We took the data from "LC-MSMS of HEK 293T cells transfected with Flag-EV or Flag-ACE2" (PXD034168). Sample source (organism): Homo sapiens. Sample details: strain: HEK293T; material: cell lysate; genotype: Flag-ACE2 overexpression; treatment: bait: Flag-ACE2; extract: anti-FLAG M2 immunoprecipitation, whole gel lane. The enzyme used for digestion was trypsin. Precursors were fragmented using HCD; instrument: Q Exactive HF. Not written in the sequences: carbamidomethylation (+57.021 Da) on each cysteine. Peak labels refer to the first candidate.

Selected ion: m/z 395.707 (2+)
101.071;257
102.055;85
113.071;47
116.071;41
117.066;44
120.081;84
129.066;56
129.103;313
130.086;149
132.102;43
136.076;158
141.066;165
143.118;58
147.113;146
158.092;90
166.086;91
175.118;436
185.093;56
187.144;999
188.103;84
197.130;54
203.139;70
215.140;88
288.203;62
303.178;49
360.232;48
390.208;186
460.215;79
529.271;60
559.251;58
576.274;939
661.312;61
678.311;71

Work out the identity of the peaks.
y(1) at 175.118 | y(2) at 303.178 | y(3) at 390.208 | y(5) at 576.274 | b(2) at 215.140 | y(1)-NH3 at 158.092 | y(5)-NH3 at 559.251 | b(2)-H2O at 197.130 | a(2) at 187.144 | imm. Q at 101.071 | imm. E at 102.055

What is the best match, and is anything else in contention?
TLGESQR (95%)

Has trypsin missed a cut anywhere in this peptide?
Zero missed sites.

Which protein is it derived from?
SLIT-ROBO Rho GTPase-activating protein 2 (SRGAP2, O75044), residues 477 to 483.

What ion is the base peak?
m/z 187.144 is identified as a(2), representing the first 2 residues (TL), charge 1+, minus CO.

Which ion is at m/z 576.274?
You are looking at y(5) at m/z 576.274, which corresponds to the last 5 residues (GESQR), charge 1+.